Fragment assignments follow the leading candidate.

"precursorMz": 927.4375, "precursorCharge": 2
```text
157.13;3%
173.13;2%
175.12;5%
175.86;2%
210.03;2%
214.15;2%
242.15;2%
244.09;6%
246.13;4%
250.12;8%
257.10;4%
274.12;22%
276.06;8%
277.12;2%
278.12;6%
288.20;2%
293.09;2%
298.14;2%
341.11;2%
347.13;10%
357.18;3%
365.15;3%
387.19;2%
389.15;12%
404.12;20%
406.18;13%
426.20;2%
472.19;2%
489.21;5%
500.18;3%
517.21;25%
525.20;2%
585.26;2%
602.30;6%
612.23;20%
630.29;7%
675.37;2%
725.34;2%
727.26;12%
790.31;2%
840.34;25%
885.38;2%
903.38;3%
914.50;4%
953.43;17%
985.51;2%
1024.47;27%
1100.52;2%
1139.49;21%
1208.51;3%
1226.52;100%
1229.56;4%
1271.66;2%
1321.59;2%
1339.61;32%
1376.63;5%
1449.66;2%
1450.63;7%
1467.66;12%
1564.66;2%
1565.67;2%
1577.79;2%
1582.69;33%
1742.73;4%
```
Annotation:
| m/z | ion |
|---|---|
| 675.37 | y6 |
| 985.51 | y8 +FY |
| 1100.52 | y9 +D |
| 1229.56 | y10 +E |
| 1376.63 | y11 +F |
| 278.12 | b2 +NY |
| 365.15 | b3 +S |
| 347.13 | b3-H2O |
| 250.12 | a2 |
Shortlist:
  NYSIFEDFYDNVVTK - 90%
Modified residues: none; Formula: C86H120N18O28; Precursor mass error: +4.6 ppm; Backbone bonds with an ion: 7 of 14; Residues whose order the peaks leave open: N1-Y2, F8-Y9, D10-K15

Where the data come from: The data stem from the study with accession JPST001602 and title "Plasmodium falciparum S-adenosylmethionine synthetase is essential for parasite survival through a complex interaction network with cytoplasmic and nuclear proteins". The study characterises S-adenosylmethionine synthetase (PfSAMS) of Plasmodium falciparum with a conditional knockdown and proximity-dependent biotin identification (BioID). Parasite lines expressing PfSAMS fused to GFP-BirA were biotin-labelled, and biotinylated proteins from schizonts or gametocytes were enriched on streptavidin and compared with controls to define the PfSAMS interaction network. The sample: organism: Plasmodium falciparum; strain: NF54; extract: streptavidin pull-down of biotinylated proteins; method: nanoLC-MS/MS Orbitrap Exploris 480 DDA positive mode. Proteins were proteolysed with trypsin. The peptide ions were fragmented by HCD.